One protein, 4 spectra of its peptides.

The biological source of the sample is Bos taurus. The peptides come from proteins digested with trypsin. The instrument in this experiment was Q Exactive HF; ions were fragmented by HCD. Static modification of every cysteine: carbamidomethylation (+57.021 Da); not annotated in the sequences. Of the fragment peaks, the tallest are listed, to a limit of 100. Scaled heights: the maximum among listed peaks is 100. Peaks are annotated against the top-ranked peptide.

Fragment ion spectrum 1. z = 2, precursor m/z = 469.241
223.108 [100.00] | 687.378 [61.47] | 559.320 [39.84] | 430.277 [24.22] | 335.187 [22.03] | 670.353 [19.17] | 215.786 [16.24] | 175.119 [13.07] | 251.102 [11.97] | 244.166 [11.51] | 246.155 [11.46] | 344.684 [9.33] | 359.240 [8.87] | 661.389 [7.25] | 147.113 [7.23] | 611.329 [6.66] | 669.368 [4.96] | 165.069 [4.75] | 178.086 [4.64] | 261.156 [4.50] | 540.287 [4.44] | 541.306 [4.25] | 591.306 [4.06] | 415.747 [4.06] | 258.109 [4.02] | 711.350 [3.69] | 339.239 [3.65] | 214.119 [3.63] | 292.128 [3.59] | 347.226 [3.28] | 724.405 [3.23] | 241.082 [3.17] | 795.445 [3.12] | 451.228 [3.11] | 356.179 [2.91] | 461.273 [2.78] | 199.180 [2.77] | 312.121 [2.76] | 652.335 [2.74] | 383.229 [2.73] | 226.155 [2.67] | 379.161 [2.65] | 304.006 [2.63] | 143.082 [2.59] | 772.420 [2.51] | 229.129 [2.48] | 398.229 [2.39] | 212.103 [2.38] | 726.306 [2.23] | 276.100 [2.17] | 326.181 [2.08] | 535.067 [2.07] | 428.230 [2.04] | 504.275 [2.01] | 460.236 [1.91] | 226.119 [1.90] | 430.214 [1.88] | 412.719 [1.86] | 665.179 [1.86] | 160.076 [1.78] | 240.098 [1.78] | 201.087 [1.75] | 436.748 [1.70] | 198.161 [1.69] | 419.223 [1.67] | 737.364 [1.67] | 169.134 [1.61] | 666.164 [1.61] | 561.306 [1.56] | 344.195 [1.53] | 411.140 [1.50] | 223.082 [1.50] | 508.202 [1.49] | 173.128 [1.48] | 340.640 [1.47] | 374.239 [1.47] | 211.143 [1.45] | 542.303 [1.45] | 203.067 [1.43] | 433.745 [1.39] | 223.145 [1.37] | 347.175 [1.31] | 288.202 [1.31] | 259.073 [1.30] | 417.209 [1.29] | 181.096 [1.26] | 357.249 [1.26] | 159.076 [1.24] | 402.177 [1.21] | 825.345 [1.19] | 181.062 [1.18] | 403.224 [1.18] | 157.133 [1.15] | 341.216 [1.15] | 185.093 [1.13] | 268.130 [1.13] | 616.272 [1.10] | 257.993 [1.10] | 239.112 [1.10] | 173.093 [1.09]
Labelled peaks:
y1	175.12
y2	246.16
y3	359.24
y4	430.28
y5	559.32
y6	687.38
y6++	344.20
b2	251.10
b3	379.16
b4	508.20
y2-NH3	229.13
y5-H2O	541.31
y6-H2O	669.37
y6-NH3	670.35
y6-H2O++	335.19
y7-NH3++	417.21
a2	223.11
prec-H2O++	460.24
int(EA-CO)	173.09
int(EA)	201.09
int(QE-H2O)	240.10
int(QE)	258.11
int(YQ)	292.13
Top candidate: SYQEALAR (99%)

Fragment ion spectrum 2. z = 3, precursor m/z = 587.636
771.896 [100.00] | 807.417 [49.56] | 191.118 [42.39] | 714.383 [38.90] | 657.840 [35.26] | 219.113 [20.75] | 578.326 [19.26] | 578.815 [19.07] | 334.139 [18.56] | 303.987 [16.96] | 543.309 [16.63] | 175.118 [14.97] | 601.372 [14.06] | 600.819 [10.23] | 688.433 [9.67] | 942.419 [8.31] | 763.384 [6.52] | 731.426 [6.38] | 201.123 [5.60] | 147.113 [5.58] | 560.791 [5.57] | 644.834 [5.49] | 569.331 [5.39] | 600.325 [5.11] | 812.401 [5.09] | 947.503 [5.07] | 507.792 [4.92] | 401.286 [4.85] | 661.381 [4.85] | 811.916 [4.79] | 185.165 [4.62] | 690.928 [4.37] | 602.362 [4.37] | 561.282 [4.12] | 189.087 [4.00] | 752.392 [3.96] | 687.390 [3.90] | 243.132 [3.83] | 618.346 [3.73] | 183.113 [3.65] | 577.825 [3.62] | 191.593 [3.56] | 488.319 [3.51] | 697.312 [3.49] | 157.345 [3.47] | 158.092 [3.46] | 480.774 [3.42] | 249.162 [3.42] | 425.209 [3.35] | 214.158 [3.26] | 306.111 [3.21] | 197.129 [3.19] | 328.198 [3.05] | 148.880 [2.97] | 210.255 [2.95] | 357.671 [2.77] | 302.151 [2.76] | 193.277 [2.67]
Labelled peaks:
y1	175.12
y3	401.29
y5	601.37
y9++	507.79
y10++	543.31
y11++	600.82
y12++	657.84
y13++	714.38
y14++	771.90
y15++	807.42
b2	219.11
b3	334.14
y1-NH3	158.09
y14-NH3++	763.38
a2	191.12
int(EL)	243.13
Top candidate: FADLNDAAARN(deam)AELLR (98%)

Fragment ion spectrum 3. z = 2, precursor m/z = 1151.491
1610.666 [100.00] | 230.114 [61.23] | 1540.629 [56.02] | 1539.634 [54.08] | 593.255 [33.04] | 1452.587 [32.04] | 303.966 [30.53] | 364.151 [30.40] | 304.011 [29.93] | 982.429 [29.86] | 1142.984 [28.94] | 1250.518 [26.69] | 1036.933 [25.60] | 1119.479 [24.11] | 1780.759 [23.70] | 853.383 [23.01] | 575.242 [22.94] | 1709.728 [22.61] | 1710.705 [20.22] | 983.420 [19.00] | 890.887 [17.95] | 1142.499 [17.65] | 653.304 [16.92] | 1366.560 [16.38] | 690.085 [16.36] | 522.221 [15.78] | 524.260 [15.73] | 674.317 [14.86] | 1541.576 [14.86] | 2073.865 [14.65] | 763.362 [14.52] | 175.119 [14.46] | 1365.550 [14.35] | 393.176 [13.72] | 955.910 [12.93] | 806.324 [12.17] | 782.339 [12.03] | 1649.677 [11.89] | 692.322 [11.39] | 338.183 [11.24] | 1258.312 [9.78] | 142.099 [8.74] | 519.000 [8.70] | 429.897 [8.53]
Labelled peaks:
y1	175.12
y2	338.18
y3	524.26
y4	653.30
y5	782.34
y6	853.38
y7	982.43
y8	1119.48
y9	1250.52
y10	1365.55
y11	1452.59
y12	1539.63
y13	1610.67
y14	1709.73
y15	1780.76
y15++	890.89
y17++	1036.93
b2	230.11
b3	393.18
b4	522.22
b5	593.26
b6	692.32
b7	763.36
b15	1649.68
b5-H2O	575.24
b6-H2O	674.32
prec-H2O++	1142.50
prec-NH3++	1142.98
int(YEA)	364.15
y10 isotope	1366.56
y12 isotope	1540.63
Top candidate: TQYEAVASSN(deam)MHEAEEWYR (99%)

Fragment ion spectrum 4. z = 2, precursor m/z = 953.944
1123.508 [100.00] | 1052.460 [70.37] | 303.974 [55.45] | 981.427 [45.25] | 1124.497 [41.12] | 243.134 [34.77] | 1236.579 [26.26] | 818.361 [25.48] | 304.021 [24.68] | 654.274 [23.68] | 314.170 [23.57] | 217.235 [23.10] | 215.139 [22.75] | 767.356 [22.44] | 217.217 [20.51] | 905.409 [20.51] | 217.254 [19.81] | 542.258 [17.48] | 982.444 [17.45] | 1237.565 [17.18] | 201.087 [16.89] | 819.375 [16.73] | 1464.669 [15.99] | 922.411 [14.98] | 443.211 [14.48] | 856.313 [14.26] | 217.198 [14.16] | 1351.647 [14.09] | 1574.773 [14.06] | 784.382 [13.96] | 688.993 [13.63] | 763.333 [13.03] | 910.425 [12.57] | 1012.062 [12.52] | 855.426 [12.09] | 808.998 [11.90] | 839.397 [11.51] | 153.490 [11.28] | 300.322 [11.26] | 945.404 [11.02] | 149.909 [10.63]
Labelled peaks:
y7	818.36
y8	981.43
y9	1052.46
y10	1123.51
y11	1236.58
y13	1464.67
b2	243.13
b3	314.17
b4	443.21
b7	784.38
b8	855.43
y2-H2O	201.09
b6-NH3	654.27
b7-NH3	767.36
a2	215.14
Top candidate: LEAENNLAAYRQEADEA (99%)

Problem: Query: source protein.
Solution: Glial fibrillary acidic protein (GFAP, Q28115).

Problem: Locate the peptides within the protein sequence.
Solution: LEAENNLAAYRQEADEA (159-175), TQYEAVASSNMHEAEEWYR (236-254), FADLNDAAARNAELLR (257-272), SYQEALAR (319-326).

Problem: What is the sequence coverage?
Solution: Sequence coverage: 60/428 residues, 14%.